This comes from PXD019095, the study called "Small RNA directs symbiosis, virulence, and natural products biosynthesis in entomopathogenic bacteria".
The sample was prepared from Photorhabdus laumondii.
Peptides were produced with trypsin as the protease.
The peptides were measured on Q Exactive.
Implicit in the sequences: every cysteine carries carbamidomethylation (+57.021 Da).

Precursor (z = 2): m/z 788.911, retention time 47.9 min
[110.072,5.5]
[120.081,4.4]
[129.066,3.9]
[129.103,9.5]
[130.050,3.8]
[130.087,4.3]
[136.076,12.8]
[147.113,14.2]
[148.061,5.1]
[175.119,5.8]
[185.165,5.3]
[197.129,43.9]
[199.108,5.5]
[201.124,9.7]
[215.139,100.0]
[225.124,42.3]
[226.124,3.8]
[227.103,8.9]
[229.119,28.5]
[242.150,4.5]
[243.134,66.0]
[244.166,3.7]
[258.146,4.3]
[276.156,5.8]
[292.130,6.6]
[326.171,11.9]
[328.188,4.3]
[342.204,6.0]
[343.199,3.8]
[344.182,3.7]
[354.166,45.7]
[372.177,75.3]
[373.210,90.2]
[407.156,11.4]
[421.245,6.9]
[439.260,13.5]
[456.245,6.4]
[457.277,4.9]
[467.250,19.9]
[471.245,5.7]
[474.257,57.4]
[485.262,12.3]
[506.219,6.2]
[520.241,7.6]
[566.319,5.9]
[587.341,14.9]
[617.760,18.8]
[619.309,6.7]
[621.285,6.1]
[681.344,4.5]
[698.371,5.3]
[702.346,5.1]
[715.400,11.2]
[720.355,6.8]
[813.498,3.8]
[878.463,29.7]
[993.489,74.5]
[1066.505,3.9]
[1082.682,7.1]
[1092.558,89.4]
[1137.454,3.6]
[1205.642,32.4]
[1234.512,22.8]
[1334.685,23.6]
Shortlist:
* ELEIVDYQITPEK (confidence 99%)
PTMs: none
Chemical formula: C71H113N15O25
Cleavages seen: 11 of 12
Organism: Photorhabdus laumondii
Measured neutral mass: 1575.807 Da
Matched peaks: 129.10 (y1-H2O); 130.09 (y1-NH3); 136.08 (immonium Y); 147.11 (y1); 199.11 (int. TP); 215.14 (a2); 225.12 (b2-H2O); 226.12 (b2-H2O isotope); 227.10 (int. PE); 242.15 (int. QI); 243.13 (b2); 258.15 (y2-H2O); 276.16 (y2); 292.13 (int. YQ); 328.19 (int. IVD); 342.20 (int. EIV); 343.20 (int. QIT); 344.18 (a3); 354.17 (b3-H2O); 372.18 (b3); 373.21 (y3); 407.16 (int. DYQ); 456.25 (y4-H2O); 467.25 (b4-H2O); 474.26 (y4); 485.26 (b4); 506.22 (int. VDYQ); 520.24 (int. DYQI); 566.32 (b5-H2O); 587.34 (y5); 681.34 (b6-H2O); 698.37 (y6-NH3); 715.40 (y6); 878.46 (y7); 993.49 (y8); 1092.56 (y9); 1205.64 (y10); 1334.69 (y11)